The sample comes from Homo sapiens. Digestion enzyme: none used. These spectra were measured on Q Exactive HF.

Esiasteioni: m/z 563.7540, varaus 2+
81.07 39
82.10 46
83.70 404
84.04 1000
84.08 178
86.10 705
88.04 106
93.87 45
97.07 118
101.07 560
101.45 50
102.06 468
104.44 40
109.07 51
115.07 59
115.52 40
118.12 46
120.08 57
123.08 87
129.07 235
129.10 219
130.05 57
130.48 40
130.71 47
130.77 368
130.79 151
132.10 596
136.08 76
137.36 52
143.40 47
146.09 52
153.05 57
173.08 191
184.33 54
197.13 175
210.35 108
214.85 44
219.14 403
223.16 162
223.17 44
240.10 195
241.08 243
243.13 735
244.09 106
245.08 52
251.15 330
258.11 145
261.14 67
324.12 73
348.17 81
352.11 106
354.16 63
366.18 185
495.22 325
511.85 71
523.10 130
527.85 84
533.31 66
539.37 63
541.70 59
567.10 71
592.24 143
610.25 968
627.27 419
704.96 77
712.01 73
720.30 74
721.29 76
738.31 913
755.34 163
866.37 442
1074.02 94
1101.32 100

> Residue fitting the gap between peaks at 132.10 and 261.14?
Subtraction gives 129.04, which matches the residue mass of glutamate (E) (129.04).

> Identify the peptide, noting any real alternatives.
1) HLDEDQQEL (almost certain)

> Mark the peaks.
132.10	y1
261.14	y2
251.15	b2
366.18	b3
495.22	b4
610.25	b5
738.31	b6
866.37	b7
243.13	y2-H2O
348.17	b3-H2O
592.24	b5-H2O
720.30	b6-H2O
223.16	a2
240.10	int(QE-H2O)
244.09	int(DQ)
245.08	int(DE)
258.11	int(QE)
84.04	imm E-H2O
86.10	imm L/I
88.04	imm D
101.07	imm Q
102.06	imm E